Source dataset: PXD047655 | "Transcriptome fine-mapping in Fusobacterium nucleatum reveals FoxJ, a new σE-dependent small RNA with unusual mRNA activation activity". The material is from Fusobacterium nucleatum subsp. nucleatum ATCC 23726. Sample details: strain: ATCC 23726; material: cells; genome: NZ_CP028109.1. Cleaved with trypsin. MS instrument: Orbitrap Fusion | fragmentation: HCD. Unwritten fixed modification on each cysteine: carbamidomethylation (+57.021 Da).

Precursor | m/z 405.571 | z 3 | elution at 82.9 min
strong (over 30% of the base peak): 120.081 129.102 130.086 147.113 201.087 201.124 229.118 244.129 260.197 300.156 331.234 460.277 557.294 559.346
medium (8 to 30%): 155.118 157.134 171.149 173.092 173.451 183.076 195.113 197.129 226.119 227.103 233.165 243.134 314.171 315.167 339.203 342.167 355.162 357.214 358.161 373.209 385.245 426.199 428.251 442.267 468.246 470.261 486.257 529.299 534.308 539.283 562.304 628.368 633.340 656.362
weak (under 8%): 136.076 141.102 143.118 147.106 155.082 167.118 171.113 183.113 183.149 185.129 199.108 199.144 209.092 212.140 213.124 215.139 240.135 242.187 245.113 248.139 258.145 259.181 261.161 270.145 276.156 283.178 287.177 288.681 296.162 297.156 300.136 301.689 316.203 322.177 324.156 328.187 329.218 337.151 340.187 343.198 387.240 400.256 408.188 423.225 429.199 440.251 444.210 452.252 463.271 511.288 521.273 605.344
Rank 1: KDIEAVVEALK, 0.99
Modified residues: none; Formula: C54H95N13O18; Theoretical neutral mass: 1213.6918 Da; Share of listed intensity explained: 53%; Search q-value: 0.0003; Protein: UDP-4-keto-6-deoxy-N-acetylglucosamine 4-aminotransferase (pseC, D5RFF7); Residues: 14-24; Measured neutral mass: 1213.691 Da; Order not shown by the fragments: K1-D2
Ion assignments: 147.113 is y1; 260.197 is y2; 331.234 is y3; 460.277 is y4; 559.346 is y5; 244.129 is b2; 357.214 is b3; 486.257 is b4; 557.294 is b5; 656.362 is b6; 129.102 is y1-H2O; 130.086 is y1-NH3; 242.187 is y2-H2O; 442.267 is y4-H2O; 226.119 is b2-H2O; 227.103 is b2-NH3; 339.203 is b3-H2O; 340.187 is b3-NH3; 468.246 is b4-H2O; 539.283 is b5-H2O; 270.145 is b5-H2O++; 329.218 is a3; 529.299 is a5; 628.368 is a6; 296.162 is int IEA-H2O; 300.156 is int EAV; 314.171 is int IEA; 328.187 is int VVE; 358.161 is int DIE; 429.199 is int DIEA